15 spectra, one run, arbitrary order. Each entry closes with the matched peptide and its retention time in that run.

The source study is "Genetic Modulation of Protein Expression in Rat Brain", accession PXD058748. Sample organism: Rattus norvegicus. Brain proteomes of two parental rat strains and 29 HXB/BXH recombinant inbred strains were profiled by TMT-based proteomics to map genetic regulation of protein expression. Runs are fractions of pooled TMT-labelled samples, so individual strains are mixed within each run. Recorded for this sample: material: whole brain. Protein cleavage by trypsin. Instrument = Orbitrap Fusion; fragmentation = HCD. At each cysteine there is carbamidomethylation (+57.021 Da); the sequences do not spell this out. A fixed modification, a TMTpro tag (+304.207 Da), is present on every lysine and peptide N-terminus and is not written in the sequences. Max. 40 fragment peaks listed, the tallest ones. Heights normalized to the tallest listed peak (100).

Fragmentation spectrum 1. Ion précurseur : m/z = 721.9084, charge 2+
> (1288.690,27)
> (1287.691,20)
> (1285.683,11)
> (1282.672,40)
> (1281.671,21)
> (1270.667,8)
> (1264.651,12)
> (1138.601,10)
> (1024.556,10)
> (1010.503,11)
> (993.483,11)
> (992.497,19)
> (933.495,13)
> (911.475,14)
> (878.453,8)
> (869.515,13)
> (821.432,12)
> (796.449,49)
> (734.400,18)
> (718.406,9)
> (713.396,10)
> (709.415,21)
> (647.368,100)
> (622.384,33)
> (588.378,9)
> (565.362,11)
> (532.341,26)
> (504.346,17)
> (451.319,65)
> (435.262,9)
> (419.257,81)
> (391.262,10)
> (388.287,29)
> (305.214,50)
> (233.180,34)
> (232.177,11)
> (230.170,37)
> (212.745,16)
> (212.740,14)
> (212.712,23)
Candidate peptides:
1. NLDSSGNK	near certain, 99%
Peak assignments: 305.214: whole tag, 391.262: a1, 419.257: b1, 451.319: y1, 504.346: a2, 532.341: b2, 565.362: y2, 622.384: y3, 647.368: b3, 709.415: y4, 713.396: precursor-NH3^2, 734.400: b4, 796.449: y5, 821.432: b5, 878.453: b6, 911.475: y6, 992.497: b7, 1024.556: y7
Eluted at 14.5 min

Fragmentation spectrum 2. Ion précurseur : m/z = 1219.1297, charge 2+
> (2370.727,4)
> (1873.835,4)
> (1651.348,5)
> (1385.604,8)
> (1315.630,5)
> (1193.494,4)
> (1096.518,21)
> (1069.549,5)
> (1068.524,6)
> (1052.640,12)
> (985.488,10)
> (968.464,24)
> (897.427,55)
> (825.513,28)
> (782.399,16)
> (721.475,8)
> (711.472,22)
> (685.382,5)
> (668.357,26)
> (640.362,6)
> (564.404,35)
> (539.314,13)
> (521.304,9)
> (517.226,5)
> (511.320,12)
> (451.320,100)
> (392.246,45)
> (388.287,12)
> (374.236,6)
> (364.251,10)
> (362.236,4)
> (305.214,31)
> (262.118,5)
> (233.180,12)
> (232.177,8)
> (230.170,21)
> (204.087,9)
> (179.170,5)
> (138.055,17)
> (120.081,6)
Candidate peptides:
1. SFENDAQSSDNINFLK	near certain, 99%
Peak assignments: 120.081: imm F, 262.118: int. NF, 305.214: whole tag, 364.251: a1, 392.246: b1, 451.320: y1, 511.320: a2, 521.304: b2-H2O, 539.314: b2, 564.404: y2, 640.362: a3, 668.357: b3, 711.472: y3, 782.399: b4, 825.513: y4, 897.427: b5, 968.464: b6, 1052.640: y6, 1068.524: a7, 1096.518: b7, 1385.604: b10, 1873.835: b14
Eluted at 63.1 min

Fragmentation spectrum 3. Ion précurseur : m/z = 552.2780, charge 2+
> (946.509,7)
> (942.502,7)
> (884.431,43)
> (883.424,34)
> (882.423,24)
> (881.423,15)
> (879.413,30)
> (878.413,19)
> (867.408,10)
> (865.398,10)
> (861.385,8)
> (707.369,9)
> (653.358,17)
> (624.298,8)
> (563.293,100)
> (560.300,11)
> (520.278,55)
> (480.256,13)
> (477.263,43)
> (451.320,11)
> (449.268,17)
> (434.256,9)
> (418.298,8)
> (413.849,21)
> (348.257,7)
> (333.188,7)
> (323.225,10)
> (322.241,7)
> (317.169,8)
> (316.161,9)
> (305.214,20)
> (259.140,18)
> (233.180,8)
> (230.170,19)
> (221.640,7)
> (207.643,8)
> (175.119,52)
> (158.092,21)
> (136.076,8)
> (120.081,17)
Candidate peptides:
1. GDM(ox)FGTR	near certain, 98%
Peak assignments: 120.081: imm F, 158.092: y1-NH3, 175.119: y1, 259.140: y2-NH3, 305.214: whole tag, 316.161: y3-NH3, 333.188: y3, 449.268: a2, 477.263: b2, 480.256: y4, 520.278: precursor-CH4SO^2, 560.300: b3-CH4SO, 563.293: y5-CH4SO, 624.298: b3, 707.369: b4-CH4SO
Eluted at 21.4 min

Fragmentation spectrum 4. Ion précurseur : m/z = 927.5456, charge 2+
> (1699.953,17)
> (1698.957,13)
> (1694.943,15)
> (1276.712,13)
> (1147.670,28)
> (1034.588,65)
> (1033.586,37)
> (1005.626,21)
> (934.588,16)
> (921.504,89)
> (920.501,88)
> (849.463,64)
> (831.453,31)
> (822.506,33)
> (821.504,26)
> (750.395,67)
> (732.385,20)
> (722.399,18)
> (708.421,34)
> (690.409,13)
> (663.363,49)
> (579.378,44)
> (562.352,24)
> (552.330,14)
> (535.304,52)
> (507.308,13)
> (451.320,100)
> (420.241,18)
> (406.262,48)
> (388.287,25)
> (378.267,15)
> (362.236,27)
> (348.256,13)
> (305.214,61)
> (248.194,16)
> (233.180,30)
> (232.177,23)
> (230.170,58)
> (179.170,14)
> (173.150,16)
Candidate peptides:
1. TEQSVALLEQK	near certain, 99%
Peak assignments: 305.214: whole tag, 378.267: a1, 406.262: b1, 451.320: y1, 507.308: a2, 535.304: b2, 562.352: y2-NH3, 579.378: y2, 663.363: b3, 690.409: y3-H2O, 708.421: y3, 722.399: a4, 732.385: b4-H2O, 750.395: b4, 821.504: y4, 831.453: b5-H2O, 849.463: b5, 920.501: b6, 921.504: b6+i, 934.588: y5, 1005.626: y6, 1033.586: b7
Eluted at 51.3 min

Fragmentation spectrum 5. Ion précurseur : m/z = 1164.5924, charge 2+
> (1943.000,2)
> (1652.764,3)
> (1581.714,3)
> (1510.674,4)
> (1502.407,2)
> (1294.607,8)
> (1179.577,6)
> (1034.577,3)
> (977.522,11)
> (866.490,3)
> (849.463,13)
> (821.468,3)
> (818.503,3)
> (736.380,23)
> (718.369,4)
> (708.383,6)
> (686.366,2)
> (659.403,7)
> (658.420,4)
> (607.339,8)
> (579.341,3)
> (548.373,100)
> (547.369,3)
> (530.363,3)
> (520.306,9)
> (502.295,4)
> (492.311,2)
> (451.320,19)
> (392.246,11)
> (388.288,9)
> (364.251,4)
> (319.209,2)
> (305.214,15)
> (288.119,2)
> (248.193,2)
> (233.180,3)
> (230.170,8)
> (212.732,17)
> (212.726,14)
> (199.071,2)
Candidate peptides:
1. SQSELQSDDSEAAQPK	near certain, 99%
Peak assignments: 288.119: int. SEA, 305.214: whole tag, 364.251: a1, 392.246: b1, 451.320: y1, 492.311: a2, 502.295: b2-H2O, 520.306: b2, 530.363: y2-H2O, 548.373: y2, 579.341: a3, 607.339: b3, 658.420: y3-H2O, 659.403: y3-NH3, 708.383: a4, 718.369: b4-H2O, 736.380: b4, 818.503: y5, 821.468: a5, 849.463: b5, 977.522: b6, 1034.577: y7, 1179.577: b8, 1294.607: b9, 1510.674: b11, 1581.714: b12, 1652.764: b13
Eluted at 21.3 min

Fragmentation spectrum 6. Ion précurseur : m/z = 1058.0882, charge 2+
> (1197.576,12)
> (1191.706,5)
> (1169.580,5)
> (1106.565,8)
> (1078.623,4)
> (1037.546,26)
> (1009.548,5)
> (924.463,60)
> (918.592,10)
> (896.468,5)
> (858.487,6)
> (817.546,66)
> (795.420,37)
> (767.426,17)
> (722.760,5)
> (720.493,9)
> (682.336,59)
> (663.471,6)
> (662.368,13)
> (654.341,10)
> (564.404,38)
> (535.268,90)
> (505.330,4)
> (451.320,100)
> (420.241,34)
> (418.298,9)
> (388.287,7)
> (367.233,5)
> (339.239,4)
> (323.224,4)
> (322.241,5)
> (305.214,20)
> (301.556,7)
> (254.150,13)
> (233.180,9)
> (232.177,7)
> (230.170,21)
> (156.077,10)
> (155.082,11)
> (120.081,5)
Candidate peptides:
1. DDFIELCTPGVIK	near certain, 99%
Peak assignments: 120.081: imm F, 155.082: int. PG, 254.150: int. PGV, 305.214: whole tag, 367.233: int. PGVI, 420.241: b1, 451.320: y1, 535.268: b2, 564.404: y2, 654.341: a3, 663.471: y3, 682.336: b3, 720.493: y4, 767.426: a4, 795.420: b4, 817.546: y5, 896.468: a5, 918.592: y6, 924.463: b5, 1009.548: a6, 1037.546: b6, 1078.623: y7, 1169.580: a7, 1191.706: y8, 1197.576: b7
Eluted at 76.8 min

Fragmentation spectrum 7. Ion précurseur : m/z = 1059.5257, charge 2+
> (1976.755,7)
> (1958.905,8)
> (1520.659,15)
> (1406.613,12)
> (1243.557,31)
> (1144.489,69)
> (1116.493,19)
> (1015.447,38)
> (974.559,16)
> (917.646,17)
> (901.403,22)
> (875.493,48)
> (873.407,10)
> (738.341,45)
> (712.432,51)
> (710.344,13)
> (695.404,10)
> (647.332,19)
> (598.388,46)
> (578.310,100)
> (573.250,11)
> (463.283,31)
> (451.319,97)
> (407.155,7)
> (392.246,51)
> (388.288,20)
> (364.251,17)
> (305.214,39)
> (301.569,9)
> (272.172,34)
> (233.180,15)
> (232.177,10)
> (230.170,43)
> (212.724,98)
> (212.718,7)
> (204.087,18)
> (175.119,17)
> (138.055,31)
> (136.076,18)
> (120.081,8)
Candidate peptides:
1. SADCYNEVYNFK	near certain, 99%
Peak assignments: 120.081: imm F, 136.076: imm Y, 305.214: whole tag, 364.251: a1, 392.246: b1, 407.155: int. YNE, 451.319: y1, 463.283: b2, 578.310: b3, 598.388: y2, 695.404: y3-NH3, 710.344: a4, 712.432: y3, 738.341: b4, 873.407: a5, 875.493: y4, 901.403: b5, 974.559: y5, 1015.447: b6, 1116.493: a7, 1144.489: b7, 1243.557: b8, 1406.613: b9, 1520.659: b10
Eluted at 50.9 min

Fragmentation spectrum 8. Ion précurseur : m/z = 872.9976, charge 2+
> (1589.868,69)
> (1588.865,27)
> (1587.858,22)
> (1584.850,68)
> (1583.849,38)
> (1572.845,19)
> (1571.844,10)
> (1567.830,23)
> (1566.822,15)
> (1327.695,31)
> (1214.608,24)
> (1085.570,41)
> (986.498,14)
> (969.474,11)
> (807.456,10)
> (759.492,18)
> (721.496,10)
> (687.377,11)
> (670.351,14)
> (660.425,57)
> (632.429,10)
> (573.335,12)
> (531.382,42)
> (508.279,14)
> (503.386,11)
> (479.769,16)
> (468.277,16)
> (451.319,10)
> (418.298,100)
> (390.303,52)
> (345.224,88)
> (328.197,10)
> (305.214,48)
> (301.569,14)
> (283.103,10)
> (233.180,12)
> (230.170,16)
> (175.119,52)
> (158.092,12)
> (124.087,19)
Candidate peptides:
1. LIEVNGQNVEGLR	near certain, 99%
Peak assignments: 158.092: y1-NH3, 175.119: y1, 305.214: whole tag, 328.197: y3-NH3, 345.224: y3, 390.303: a1, 418.298: b1, 503.386: a2, 531.382: b2, 573.335: y5, 632.429: a3, 660.425: b3, 670.351: y6-NH3, 687.377: y6, 759.492: b4, 969.474: y9-NH3, 986.498: y9, 1085.570: y10, 1214.608: y11, 1327.695: y12
Eluted at 54.9 min

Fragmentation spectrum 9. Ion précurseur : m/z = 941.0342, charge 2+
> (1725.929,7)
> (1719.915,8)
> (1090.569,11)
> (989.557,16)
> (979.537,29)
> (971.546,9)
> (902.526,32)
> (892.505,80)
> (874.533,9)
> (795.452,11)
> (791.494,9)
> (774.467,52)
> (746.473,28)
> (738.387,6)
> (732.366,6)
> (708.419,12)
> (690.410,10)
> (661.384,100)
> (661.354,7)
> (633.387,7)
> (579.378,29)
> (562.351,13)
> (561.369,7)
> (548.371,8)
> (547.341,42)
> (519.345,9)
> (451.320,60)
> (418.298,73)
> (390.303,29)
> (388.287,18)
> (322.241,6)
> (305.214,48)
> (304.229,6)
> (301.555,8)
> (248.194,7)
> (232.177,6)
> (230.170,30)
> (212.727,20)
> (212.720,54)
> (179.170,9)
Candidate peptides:
1. LENIQSPSEQK	near certain, 99%
Peak assignments: 305.214: whole tag, 390.303: a1, 418.298: b1, 451.320: y1, 519.345: a2, 547.341: b2, 561.369: y2-H2O, 562.351: y2-NH3, 579.378: y2, 633.387: a3, 661.384: b3, 690.410: y3-H2O, 708.419: y3, 746.473: a4, 774.467: b4, 795.452: y4, 874.533: a5, 892.505: y5, 902.526: b5, 971.546: b6-H2O, 979.537: y6, 989.557: b6, 1090.569: y7-NH3
Eluted at 38.2 min

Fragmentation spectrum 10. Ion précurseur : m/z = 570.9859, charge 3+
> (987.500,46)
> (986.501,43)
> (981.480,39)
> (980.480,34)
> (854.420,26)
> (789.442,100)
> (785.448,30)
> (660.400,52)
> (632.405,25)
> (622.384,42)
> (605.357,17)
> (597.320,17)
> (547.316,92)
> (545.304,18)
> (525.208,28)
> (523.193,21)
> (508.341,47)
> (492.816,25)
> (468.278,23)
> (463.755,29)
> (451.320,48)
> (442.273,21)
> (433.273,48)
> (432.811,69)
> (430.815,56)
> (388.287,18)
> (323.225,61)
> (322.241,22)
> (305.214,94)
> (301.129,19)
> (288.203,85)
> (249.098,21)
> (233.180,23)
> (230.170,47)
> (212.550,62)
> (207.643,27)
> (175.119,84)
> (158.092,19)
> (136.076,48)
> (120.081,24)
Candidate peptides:
1. QNLEHYNGK	near certain, 99%
Peak assignments: 136.076: imm Y, 305.214: whole tag, 433.273: b1, 451.320: y1, 463.755: b5^2, 508.341: y2, 547.316: b2, 605.357: y3-NH3, 622.384: y3, 632.405: a3, 660.400: b3, 785.448: y4, 789.442: b4
Eluted at 14.3 min

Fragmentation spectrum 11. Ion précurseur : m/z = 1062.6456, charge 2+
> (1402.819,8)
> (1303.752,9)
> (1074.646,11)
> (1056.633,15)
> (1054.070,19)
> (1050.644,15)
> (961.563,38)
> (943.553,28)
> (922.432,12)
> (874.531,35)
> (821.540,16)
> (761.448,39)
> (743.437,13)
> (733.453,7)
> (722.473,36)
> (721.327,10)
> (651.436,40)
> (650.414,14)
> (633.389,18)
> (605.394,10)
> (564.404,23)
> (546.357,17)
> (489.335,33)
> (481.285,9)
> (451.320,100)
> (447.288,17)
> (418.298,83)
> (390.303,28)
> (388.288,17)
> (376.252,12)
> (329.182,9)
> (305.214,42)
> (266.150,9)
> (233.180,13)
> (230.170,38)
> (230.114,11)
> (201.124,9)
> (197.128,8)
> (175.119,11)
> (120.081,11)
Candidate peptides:
1. LAGSQLSITQVASIK	near certain, 99%
Peak assignments: 201.124: int. LS, 230.114: int. TQ, 305.214: whole tag, 329.182: int. SQL, 390.303: a1, 418.298: b1, 451.320: y1, 489.335: b2, 546.357: b3, 564.404: y2, 605.394: a4, 633.389: b4, 651.436: y3, 722.473: y4, 733.453: a5, 743.437: b5-H2O, 761.448: b5, 821.540: y5, 874.531: b6, 943.553: b7-H2O, 961.563: b7, 1050.644: y7, 1056.633: b8-H2O, 1074.646: b8, 1303.752: b10, 1402.819: b11
Eluted at 74.0 min

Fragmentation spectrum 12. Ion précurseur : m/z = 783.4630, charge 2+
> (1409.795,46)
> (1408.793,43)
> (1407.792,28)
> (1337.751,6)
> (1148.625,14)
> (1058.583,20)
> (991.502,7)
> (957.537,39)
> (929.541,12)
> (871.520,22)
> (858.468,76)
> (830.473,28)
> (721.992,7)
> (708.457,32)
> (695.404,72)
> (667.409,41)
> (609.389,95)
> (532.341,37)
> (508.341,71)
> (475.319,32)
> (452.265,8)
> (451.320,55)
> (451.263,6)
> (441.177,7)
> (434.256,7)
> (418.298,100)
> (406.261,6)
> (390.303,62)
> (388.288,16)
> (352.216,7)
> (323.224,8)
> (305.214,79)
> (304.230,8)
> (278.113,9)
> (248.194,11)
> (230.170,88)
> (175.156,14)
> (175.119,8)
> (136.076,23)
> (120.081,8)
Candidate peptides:
1. LGGYYVTGK	near certain, 99%
Peak assignments: 136.076: imm Y, 278.113: int. GGY, 305.214: whole tag, 390.303: a1, 418.298: b1, 441.177: int. GGYY, 451.320: y1, 475.319: b2, 508.341: y2, 532.341: b3, 609.389: y3, 667.409: a4, 695.404: b4, 708.457: y4, 830.473: a5, 858.468: b5, 871.520: y5, 929.541: a6, 957.537: b6, 1058.583: b7, 1148.625: y8
Eluted at 47.9 min

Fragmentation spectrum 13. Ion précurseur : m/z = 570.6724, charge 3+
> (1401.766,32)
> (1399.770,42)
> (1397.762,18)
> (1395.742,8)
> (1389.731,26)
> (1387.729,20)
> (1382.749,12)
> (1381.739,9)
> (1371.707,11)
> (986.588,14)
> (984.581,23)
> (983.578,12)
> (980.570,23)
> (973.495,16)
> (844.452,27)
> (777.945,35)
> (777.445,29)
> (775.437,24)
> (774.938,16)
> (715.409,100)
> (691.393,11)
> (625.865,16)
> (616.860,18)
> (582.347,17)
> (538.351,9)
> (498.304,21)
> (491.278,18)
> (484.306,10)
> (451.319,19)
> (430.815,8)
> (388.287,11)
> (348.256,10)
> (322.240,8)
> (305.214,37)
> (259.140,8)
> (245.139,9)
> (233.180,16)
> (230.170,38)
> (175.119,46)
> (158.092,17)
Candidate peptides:
1. KEEPASLATR	near certain, 99%
Peak assignments: 158.092: y1-NH3, 175.119: y1, 259.140: y2-NH3, 305.214: whole tag, 498.304: b3^2, 582.347: b5^2, 616.860: b6-H2O^2, 625.865: b6^2, 715.409: y7, 844.452: y8, 973.495: y9
Eluted at 17.2 min

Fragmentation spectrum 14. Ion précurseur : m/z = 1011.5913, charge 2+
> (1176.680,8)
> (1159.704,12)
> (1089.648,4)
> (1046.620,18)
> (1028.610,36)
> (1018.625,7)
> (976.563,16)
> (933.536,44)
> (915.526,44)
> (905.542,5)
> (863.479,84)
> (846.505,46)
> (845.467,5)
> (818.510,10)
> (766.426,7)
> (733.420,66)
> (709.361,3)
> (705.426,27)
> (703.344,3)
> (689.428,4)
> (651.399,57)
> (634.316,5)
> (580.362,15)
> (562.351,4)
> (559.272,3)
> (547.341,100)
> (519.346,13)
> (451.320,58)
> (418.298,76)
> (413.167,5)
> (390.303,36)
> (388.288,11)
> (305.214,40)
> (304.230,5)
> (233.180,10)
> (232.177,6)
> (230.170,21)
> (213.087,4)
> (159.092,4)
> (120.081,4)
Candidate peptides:
1. LEWLSLLPDAEK	near certain, 99%
Peak assignments: 159.092: imm W, 213.087: int. PD, 305.214: whole tag, 390.303: a1, 413.167: int. PDAE, 418.298: b1, 451.320: y1, 519.346: a2, 547.341: b2, 562.351: y2-H2O, 580.362: y2, 651.399: y3, 705.426: a3, 733.420: b3, 766.426: y4, 818.510: a4, 845.467: y5-H2O, 846.505: b4, 863.479: y5, 905.542: a5, 915.526: b5-H2O, 933.536: b5, 976.563: y6, 1018.625: a6, 1028.610: b6-H2O, 1046.620: b6, 1089.648: y7, 1159.704: b7, 1176.680: y8
Eluted at 85.4 min

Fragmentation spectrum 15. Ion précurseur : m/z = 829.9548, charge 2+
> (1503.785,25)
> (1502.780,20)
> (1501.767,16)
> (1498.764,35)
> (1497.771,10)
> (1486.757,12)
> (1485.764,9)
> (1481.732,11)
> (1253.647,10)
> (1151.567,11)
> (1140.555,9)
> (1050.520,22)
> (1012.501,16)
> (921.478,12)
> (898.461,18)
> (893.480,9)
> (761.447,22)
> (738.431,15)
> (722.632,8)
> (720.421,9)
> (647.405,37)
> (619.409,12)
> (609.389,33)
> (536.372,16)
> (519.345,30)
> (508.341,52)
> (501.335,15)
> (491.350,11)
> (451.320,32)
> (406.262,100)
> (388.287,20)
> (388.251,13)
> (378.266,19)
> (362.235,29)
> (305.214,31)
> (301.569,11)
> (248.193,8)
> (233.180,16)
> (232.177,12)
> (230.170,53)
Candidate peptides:
1. TLQNCETGK	near certain, 99%
Peak assignments: 305.214: whole tag, 378.266: a1, 406.262: b1, 451.320: y1, 491.350: a2, 501.335: b2-H2O, 508.341: y2, 519.345: b2, 609.389: y3, 619.409: a3, 647.405: b3, 720.421: y4-H2O, 738.431: y4, 761.447: b4, 893.480: a5, 898.461: y5, 921.478: b5, 1012.501: y6, 1050.520: b6, 1140.555: y7, 1151.567: b7, 1253.647: y8
Eluted at 17.3 min